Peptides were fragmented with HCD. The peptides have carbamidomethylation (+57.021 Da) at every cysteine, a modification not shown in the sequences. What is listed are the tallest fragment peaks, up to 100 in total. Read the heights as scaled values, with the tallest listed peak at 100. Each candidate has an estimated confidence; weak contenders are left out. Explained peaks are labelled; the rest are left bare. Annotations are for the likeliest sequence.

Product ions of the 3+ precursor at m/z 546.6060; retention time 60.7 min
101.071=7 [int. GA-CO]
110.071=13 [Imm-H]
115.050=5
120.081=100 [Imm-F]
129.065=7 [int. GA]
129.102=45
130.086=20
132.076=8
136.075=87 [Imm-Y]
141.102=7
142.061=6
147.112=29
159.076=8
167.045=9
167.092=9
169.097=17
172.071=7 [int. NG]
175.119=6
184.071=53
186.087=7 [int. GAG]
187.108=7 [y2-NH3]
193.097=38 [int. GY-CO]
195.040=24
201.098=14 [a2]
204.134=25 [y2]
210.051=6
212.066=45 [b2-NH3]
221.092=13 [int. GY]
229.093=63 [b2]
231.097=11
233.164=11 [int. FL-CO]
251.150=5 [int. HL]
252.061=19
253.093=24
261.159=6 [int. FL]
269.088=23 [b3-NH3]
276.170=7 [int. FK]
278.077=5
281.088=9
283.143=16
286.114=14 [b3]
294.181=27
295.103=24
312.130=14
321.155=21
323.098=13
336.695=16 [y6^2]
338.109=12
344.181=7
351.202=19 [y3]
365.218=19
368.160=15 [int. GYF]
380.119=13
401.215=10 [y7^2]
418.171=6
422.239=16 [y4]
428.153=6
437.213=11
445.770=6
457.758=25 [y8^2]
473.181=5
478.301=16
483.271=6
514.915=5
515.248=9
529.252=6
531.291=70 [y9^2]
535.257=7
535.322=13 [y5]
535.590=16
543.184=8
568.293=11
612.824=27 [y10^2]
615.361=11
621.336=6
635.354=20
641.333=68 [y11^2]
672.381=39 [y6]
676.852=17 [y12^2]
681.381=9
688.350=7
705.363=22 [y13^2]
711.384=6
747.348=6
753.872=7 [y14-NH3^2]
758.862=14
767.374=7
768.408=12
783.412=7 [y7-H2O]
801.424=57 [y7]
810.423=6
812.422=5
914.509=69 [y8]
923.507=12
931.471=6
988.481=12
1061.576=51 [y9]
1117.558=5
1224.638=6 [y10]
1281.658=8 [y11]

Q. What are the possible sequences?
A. NNGAGYFLEHLAFKG, 0.99

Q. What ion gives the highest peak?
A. The peak at m/z 120.081 is Imm-F: the immonium ion of phenylalanine.

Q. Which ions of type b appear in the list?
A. b2 and b3.

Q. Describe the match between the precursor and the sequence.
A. A theoretical m/z of 546.6072 puts the error at -2.2 ppm.

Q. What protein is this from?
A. Cytochrome b-c1 complex subunit 1, mitochondrial (UQCRC1, P31930), residues 86 to 100.